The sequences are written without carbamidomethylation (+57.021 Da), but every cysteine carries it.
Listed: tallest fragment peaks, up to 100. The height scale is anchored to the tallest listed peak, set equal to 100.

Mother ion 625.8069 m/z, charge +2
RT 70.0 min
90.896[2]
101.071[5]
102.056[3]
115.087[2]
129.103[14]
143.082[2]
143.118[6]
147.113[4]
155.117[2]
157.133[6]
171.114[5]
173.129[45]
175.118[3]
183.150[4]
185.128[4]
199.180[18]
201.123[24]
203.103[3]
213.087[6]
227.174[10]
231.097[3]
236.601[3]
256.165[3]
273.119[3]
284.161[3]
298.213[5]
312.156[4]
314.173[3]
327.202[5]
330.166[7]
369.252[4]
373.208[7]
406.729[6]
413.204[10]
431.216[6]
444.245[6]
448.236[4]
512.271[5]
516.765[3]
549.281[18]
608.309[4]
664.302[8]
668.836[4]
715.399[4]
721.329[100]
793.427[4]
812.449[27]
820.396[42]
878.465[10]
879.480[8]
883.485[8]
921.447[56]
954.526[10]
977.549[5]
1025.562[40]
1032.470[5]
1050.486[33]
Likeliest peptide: SLETVGDTCLR
Assignment confidence: firm, 99%
Mods: only the fixed ones | Molecular formula: C50H87N15O20S | Error: +1.6 ppm | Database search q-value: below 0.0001 | Neutral mass: 1249.599 Da | Order not shown by the fragments: S1-L2, C9-L10
Peak labels: 175.118 is y1, 448.236 is y3, 549.281 is y4, 664.302 is y5, 721.329 is y6, 820.396 is y7, 921.447 is y8, 1050.486 is y9, 201.123 is b2, 330.166 is b3, 431.216 is b4, 1032.470 is y9-H2O, 312.156 is b3-H2O, 413.204 is b4-H2O, 512.271 is b5-H2O, 173.129 is a2, 203.103 is int(ET-CO), 213.087 is int(ET-H2O), 231.097 is int(ET), 102.056 is imm. E
Another precursor seems to contribute: LIAAAPTAVAPEK, 2+, precursor 626.37. Ions: 147.113 is y1, 227.174 is b2, 298.213 is b3, 369.252 is b4, 373.208 is y3, 444.245 is y4, 715.399 is y7, 812.449 is y8, 883.485 is y9, 954.526 is y10, 1025.562 is y11

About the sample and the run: The sample is from Salmonella enterica subsp. enterica serovar Typhimurium str. 14028S. The sample: strain: 14028s (NCTC 12023); genotype: wild type; material: whole cell lysate; treatment: growth temperature 20 °C; medium: LB medium. Proteins were digested with trypsin. What were the spectra measured on? Q Exactive.